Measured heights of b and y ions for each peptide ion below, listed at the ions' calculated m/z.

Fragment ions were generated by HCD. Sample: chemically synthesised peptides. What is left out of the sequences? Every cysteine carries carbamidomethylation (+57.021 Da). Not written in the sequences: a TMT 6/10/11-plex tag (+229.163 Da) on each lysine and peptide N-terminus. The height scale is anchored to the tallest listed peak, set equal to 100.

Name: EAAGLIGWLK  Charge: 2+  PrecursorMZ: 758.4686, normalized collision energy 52
359.213, 100.0 b1
376.276, 30.0 y1
430.250, 60.0 b2
489.360, 11.0 y2
501.287, 47.0 b3
558.308, 88.0 b4
671.393, 22.0 b5
675.439, 2.0 y3
732.461, 3.0 y4
784.477, 3.0 b6
841.498, 3.0 b7

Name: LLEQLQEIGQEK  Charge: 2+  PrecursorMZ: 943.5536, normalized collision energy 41
343.254, 100.0 b1
376.276, 49.0 y1
456.338, 53.0 b2
505.318, 27.0 y2
585.381, 73.0 b3
633.377, 12.0 y3
690.398, 53.0 y4
713.440, 77.0 b4
803.482, 24.0 y5
826.524, 29.0 b5
932.525, 13.0 y6
954.582, 26.0 b6
1060.584, 8.0 y7
1083.625, 27.0 b7
1173.668, 6.0 y8
1196.709, 5.0 b8
1253.730, 3.0 b9
1301.726, 2.0 y9
1381.789, 1.0 b10
1430.769, 2.0 y10
1543.853, 1.0 y11

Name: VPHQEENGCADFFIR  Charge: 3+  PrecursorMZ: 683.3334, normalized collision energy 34
175.119, 27.0 y1
282.179, 35.0 b3(2+)
288.203, 8.0 y2
329.239, 77.0 b1
346.208, 100.0 b4(2+)
410.729, 73.0 b5(2+)
426.291, 20.0 b2
435.271, 11.0 y3
464.721, 1.0 y7(2+)
475.251, 36.0 b6(2+)
532.272, 15.0 b7(2+)
560.783, 11.0 b8(2+)
563.350, 80.0 b3
582.340, 42.0 y4
640.798, 4.0 b9(2+)
676.317, 1.0 b10(2+)
691.409, 5.0 b4
697.367, 13.0 y5
733.830, 10.0 b11(2+)
768.404, 16.0 y6
807.364, 2.0 b12(2+)
811.854, 1.0 y13(2+)
820.451, 3.0 b5
860.381, 2.0 y14(2+)
928.435, 9.0 y7
949.494, 2.0 b6
985.456, 20.0 y8
1099.499, 18.0 y9
1228.542, 12.0 y10
1357.584, 9.0 y11

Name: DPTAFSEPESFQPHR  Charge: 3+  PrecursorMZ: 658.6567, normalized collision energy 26
175.119, 7.0 y1
345.197, 2.0 b1
386.198, 2.0 y6(2+)
409.231, 25.0 y3
499.246, 100.0 y8(2+)
537.289, 7.0 y4
543.298, 5.0 b3
563.767, 2.0 y9(2+)
607.283, 3.0 y10(2+)
614.335, 38.0 b4
684.358, 11.0 y5
761.403, 27.0 b5
771.390, 16.0 y6
848.435, 16.0 b6
900.432, 15.0 y7
977.478, 61.0 b7
997.485, 80.0 y8
1126.528, 6.0 y9
1213.560, 5.0 y10

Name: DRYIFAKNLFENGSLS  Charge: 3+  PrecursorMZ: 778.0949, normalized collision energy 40
106.050, 13.0 y1
219.134, 21.0 y2
251.153, 22.0 b2(2+)
345.197, 61.0 b1
462.761, 9.0 b5(2+)
498.279, 11.0 b6(2+)
501.298, 10.0 b2
664.362, 6.0 b3
676.908, 26.0 b7(2+)
733.930, 100.0 b8(2+)
777.446, 37.0 b4
790.472, 52.0 b9(2+)
864.006, 34.0 b10(2+)
924.514, 10.0 b5
928.527, 42.0 b11(2+)
985.549, 50.0 b12(2+)
1014.059, 23.0 b13(2+)

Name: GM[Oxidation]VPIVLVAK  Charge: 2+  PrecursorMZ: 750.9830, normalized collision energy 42
287.192, 47.4 b1
376.276, 79.0 y1
434.227, 68.4 b2
447.313, 100.0 y2
533.295, 27.6 b3
546.381, 52.6 y3
630.348, 2.6 b4
659.465, 44.7 y4
743.432, 14.5 b5
758.534, 27.6 y5
842.501, 9.2 b6
871.618, 5.3 y6
955.585, 3.9 b7
968.671, 47.4 y7
1054.653, 2.6 b8
1067.739, 3.9 y8